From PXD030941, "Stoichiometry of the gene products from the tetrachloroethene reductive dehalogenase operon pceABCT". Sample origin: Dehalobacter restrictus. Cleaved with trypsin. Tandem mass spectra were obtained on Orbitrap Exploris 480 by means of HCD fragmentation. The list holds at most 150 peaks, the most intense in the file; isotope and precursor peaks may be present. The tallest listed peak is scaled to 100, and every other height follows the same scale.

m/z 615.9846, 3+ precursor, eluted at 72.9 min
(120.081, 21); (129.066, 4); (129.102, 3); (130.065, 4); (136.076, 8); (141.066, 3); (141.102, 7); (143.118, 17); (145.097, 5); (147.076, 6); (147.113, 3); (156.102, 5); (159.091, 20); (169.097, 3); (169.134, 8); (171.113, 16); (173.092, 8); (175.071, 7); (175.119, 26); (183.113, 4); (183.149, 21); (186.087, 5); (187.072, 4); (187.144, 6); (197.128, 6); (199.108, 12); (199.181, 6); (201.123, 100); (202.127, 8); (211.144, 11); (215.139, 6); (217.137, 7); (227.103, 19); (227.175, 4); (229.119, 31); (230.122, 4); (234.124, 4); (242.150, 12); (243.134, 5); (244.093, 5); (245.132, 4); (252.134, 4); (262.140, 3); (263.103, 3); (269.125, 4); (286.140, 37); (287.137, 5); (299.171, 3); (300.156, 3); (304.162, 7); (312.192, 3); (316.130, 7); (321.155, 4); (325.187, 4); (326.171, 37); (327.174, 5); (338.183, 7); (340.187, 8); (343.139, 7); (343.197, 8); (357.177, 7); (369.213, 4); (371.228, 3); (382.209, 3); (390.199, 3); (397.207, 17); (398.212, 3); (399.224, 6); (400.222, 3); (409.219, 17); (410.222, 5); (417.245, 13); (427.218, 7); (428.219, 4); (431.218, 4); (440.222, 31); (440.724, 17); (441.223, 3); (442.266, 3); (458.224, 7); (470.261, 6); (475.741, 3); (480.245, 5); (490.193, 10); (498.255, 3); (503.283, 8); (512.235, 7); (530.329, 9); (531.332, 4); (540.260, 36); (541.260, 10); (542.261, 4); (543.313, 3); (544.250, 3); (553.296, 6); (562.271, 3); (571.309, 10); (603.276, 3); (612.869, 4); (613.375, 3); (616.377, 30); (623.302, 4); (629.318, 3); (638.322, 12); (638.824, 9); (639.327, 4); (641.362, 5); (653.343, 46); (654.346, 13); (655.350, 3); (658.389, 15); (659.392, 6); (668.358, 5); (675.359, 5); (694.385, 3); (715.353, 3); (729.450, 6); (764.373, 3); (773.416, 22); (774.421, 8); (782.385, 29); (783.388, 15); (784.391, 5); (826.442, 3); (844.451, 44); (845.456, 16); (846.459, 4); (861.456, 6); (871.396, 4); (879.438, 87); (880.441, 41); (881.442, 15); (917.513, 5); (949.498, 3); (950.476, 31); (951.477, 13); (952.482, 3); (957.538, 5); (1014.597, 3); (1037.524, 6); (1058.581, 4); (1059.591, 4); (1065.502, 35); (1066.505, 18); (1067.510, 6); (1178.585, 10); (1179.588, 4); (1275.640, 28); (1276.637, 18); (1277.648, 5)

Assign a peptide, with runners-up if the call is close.
1. SSWEIGQTLADQLLER (confident)

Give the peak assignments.
a2 at 147.076 | immonium W at 159.091 | b2 at 175.071 | y1 at 175.119 | y2-NH3 at 287.137 | y2 at 304.162 | b3-H2O at 343.139 | y3-NH3 at 400.222 | y3 at 417.245 | b4 at 490.193 | y4 at 530.329 | y4+i at 531.332 | b5 at 603.276 | y5-NH3 at 641.362 | y5 at 658.389 | y5+i at 659.392 | y6 at 773.416 | y6+i at 774.421 | y7-H2O at 826.442 | y7 at 844.451 | y7+i at 845.456 | y7+2i at 846.459 | b8-H2O at 871.396 | y8 at 957.538 | y9 at 1058.581 | y9+i at 1059.591

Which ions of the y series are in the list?
y1, y2, y3, y4, y5, y6, y7, y8 and y9.

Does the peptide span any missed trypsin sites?
None.

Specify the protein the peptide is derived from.
Cobaltochelatase subunit CobN (cobN, A0A857DGR8), residues 877 to 892.

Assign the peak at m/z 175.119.
m/z 175.119 corresponds to y1, i.e. the last residue (R), charge 1+.